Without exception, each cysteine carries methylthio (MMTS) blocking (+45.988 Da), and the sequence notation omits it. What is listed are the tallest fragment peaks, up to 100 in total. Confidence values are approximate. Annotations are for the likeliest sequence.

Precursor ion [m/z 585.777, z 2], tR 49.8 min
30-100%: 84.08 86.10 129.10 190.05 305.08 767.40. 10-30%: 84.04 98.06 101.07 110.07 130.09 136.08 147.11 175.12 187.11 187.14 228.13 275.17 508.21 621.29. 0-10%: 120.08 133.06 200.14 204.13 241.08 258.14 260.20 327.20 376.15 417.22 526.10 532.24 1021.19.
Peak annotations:
| m/z | ion |
|---|---|
| 147.11 | y1+ |
| 260.20 | y2+ |
| 767.40 | y7+ |
| 190.05 | b1+ |
| 305.08 | b2+ |
| 129.10 | y1-H2O+ |
| 130.09 | y1-NH3+ |
| 241.08 | b2-CH4SO+ |
| 376.15 | a3+ |
| 508.21 | internal-PADSH |
| 621.29 | internal-PADSHI |
| 84.08 | immonium K-NH3 |
| 86.10 | immonium L/I |
| 110.07 | immonium H |
Best hit: (ac)-M(ox)DVPADSHIK, 0.99
Modified residues: acetylation on the N-terminus and oxidation on M1; Chemical formula: C49H79N13O18S; Calculated monoisotopic mass: 1169.5387 Da; Explained intensity: 68%; Protein's organism: Saccharomyces cerevisiae; Neutral mass: 1169.539 Da; Order not fixed by the main ion series: P4-H8

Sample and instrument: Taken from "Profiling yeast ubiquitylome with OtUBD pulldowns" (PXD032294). Sample origin: Saccharomyces cerevisiae. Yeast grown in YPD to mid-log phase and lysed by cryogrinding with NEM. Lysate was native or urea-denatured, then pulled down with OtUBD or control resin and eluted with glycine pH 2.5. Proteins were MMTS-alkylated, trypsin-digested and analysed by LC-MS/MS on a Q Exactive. Experimental condition: material: whole cell lysate, affinity pulldown eluate; medium: YPD; time: mid-exponential phase. The digest was prepared with trypsin. These spectra were measured on Q Exactive.